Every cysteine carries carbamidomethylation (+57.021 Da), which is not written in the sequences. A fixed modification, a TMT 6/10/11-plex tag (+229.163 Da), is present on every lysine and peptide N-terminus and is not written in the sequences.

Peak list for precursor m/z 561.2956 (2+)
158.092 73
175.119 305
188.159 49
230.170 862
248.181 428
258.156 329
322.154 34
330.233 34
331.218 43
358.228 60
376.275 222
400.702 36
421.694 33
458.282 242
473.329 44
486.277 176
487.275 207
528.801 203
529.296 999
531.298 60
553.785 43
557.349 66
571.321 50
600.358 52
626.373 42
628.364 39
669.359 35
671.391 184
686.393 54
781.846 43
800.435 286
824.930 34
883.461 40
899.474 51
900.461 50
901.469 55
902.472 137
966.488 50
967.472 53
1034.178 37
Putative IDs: {"QEIAEM[Oxidation]R": "almost certain"}
Modified residues: oxidation on M6 | Precursor mass error: +1.5 ppm | Share of listed intensity explained: 60% | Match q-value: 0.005 | From protein: Neutrophil cytosol factor 4 (NCF4, Q15080) | Location: 99-105 | Species: Homo sapiens | Measured neutral mass: 1120.577 Da
Fragment assignments:
y1 175.119
y2 322.154
b1 358.228
b2 487.275
b3 600.358
b4 671.391
b5 800.435
y1-NH3 158.092
y2-CH4SO 258.156
y5-CH4SO 571.321
a1 330.233
precursor-CH4SO^2+ 529.296
whole tag 230.170

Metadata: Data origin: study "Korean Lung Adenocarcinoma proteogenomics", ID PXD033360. Origin (species): Homo sapiens. Sample details: material: lung tissue; clinical group: never-smoker lung adenocarcinoma without EGFR or ALK alteration; extract: tryptic peptides, high-pH reversed-phase fraction, global proteome; fraction: 9. Proteins were proteolysed with trypsin. Mass spectrometer Q Exactive, fragmentation HCD.